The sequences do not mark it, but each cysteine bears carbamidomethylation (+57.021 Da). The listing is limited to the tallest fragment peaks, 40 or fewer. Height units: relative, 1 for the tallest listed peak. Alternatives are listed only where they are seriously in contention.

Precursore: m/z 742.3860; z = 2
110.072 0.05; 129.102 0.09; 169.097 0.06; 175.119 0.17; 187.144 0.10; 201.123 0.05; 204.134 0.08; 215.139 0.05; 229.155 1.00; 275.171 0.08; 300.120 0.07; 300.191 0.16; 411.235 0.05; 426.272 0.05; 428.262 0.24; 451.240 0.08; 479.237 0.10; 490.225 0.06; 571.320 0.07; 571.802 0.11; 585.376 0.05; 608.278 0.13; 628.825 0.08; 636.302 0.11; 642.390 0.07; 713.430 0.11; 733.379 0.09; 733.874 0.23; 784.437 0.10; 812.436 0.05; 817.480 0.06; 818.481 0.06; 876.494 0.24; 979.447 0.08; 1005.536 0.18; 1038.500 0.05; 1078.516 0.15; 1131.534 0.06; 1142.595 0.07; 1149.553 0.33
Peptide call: AGVNHEYATIPGVR
Assignment confidence: 0.99
PTMs: none
Backbone bonds with an ion: 8 of 13
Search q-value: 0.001
Observed mass: 1482.757 Da
Cleavage: one end was not made by the enzyme
Order not shown by the fragments: A1-V3, T9-I10, P11-V13
Peak labels: immonium H (110.072) | y1 (175.119) | y4-NH3 (411.235) | y4 (428.262) | a5 (451.240) | b5 (479.237) | y10 2+ (571.802) | b6 (608.278) | y11 2+ (628.825) | y6 (642.390) | y7 (713.430) | precursor-H2O 2+ (733.379) | precursor-NH3 2+ (733.874) | y8 (876.494) | y9 (1005.536) | b10-H2O (1038.500) | y10 (1142.595)

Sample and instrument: Recorded for this sample: organism: Synechococcus; treatment: cyanophage infection. Cleaved with trypsin. Spectra were acquired by HCD fragmentation; the instrument was Q Exactive.